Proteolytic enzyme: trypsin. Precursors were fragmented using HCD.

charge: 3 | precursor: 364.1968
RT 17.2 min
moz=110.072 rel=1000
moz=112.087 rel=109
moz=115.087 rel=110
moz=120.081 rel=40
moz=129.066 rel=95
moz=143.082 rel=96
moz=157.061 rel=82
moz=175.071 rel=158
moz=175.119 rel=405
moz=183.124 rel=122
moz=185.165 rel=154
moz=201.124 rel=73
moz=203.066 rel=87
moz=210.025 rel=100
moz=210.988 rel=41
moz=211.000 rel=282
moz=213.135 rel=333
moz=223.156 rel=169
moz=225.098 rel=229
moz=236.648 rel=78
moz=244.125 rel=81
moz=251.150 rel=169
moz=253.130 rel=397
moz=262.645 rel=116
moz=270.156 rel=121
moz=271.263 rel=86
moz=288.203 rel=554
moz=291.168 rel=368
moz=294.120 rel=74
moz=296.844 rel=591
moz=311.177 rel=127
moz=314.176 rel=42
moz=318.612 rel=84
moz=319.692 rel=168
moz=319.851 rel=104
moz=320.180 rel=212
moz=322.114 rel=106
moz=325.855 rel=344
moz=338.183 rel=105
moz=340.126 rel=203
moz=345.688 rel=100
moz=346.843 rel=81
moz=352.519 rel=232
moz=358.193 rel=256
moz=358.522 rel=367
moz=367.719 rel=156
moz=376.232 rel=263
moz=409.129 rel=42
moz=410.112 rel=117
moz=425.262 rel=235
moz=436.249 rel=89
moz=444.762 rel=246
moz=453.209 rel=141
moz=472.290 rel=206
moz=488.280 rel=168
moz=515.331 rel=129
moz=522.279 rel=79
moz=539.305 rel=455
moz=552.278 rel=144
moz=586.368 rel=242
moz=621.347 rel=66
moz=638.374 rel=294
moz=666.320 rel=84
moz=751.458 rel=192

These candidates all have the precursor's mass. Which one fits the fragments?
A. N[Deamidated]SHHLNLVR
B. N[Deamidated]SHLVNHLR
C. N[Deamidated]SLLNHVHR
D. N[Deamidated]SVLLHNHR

Chosen: B (N[Deamidated]SHLVNHLR). b and y ions with a match: 7 for A, 17 for B, 4 for C and 4 for D.

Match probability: 99%
Peaks accounted for:
175.119 y(1)+
288.203 y(2)+
425.262 y(3)+
213.135 y(3)++
539.305 y(4)+
270.156 y(4)++
638.374 y(5)+
319.692 y(5)++
751.458 y(6)+
376.232 y(6)++
444.762 y(7)++
296.844 y(7)+++
488.280 y(8)++
325.855 y(8)+++
203.066 b(2)+
340.126 b(3)+
453.209 b(4)+
552.278 b(5)+
666.320 b(6)+
522.279 y(4)-NH3+
621.347 y(5)-NH3+
311.177 y(5)-NH3++
367.719 y(6)-NH3++
436.249 y(7)-NH3++
322.114 b(3)-H2O+
175.071 a(2)+
358.193 parent-H2O+++
358.522 parent-NH3+++
223.156 internal HL-CO
225.098 internal SH
251.150 internal HL
338.183 internal SHL
110.072 imm. H
112.087 imm. R-NH3